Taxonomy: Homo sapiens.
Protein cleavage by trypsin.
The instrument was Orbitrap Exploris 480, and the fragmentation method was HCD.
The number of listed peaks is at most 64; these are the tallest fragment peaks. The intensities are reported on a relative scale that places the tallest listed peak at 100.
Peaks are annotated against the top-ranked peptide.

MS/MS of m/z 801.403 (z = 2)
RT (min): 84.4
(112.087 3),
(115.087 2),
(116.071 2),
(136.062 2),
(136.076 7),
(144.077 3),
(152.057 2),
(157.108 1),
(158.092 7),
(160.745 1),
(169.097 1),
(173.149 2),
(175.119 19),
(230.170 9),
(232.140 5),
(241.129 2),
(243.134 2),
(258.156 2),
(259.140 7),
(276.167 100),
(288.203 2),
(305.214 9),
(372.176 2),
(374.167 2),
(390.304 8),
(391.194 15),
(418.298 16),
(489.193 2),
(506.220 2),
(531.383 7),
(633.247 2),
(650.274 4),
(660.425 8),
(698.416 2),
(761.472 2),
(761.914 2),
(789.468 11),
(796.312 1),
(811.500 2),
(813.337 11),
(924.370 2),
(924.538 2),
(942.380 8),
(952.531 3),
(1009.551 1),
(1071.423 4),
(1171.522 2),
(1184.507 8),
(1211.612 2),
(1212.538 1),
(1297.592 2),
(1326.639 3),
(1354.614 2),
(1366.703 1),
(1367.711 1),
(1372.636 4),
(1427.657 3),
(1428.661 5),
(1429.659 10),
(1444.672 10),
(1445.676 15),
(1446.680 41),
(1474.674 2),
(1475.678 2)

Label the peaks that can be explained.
{"112.087": "imm. R-17", "136.076": "imm. Y", "157.108": "y1-18", "158.092": "y1-17", "175.119": "y1", "243.134": "int. LE", "258.156": "y2-18", "259.140": "y2-17", "276.167": "y2", "305.214": "whole tag", "372.176": "int. LEE", "374.167": "y3-17", "390.304": "a1", "391.194": "y3", "418.298": "b1", "489.193": "y4-17", "506.220": "y4", "531.383": "b2", "633.247": "y6-17", "650.274": "y6", "660.425": "b3", "761.472": "a4", "789.468": "b4", "796.312": "y7-17", "813.337": "y7", "924.370": "y8-18", "924.538": "a5", "942.380": "y8", "952.531": "b5", "1009.551": "b6", "1071.423": "y9", "1184.507": "y10", "1211.612": "b8", "1326.639": "b9"}

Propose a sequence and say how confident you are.
(tmtpro)-LLEEYGSDDTR [0.99]

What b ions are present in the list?
b1, b2, b3, b4, b5, b6, b8 and b9.